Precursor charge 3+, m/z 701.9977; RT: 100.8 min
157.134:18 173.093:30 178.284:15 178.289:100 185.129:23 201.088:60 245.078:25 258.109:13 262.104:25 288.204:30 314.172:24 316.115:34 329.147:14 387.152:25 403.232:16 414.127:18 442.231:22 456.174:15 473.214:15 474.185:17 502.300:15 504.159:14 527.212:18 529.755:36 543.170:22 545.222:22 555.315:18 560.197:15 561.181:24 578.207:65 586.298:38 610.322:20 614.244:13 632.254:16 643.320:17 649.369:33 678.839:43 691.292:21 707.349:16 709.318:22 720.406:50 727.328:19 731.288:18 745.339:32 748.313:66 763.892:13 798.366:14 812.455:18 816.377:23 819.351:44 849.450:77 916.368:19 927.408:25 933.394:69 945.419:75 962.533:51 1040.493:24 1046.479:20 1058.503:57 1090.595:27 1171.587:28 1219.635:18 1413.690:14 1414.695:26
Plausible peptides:
1) AEDASASLAELLNAGLGGSDNE (0.99)
Mods: none | Elemental formula: C85H138N24O38 | Error: +5.2 ppm | Explained intensity: 57% | Cleavages seen: 16 of 21 | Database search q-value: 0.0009 | Organism: Escherichia coli | Residues whose order the peaks leave open: A1-E2, G17-D20, N21-E22
Fragment assignments:
internal-LA-CO: 157.134
a2: 173.093
internal-LA: 185.129
b2: 201.088
y2-NH3: 245.078
y2: 262.104
internal-LAE: 314.172
b3: 316.115
b4: 387.152
b5-H2O: 456.174
b5: 474.185
y5-NH3: 504.159
b6-H2O: 527.212
b6: 545.222
y6-H2O: 560.197
y6-NH3: 561.181
y6: 578.207
b7-H2O: 614.244
b7: 632.254
y7: 691.292
b8-H2O: 727.328
y8-NH3: 731.288
b8: 745.339
y8: 748.313
b9-H2O: 798.366
b9: 816.377
y9: 819.351
y10-NH3: 916.368
b10-H2O: 927.408
y10: 933.394
b10: 945.419
b11-H2O: 1040.493
y11: 1046.479
b11: 1058.503
b12: 1171.587
b15: 1413.690

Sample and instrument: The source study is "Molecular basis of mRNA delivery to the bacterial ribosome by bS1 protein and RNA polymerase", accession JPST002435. Species of origin: Escherichia coli. Sample conditions: fraction: peptide SEC fraction 8. The protease here was trypsin. Fragment spectra were generated by HCD and measured on Orbitrap Fusion Lumos.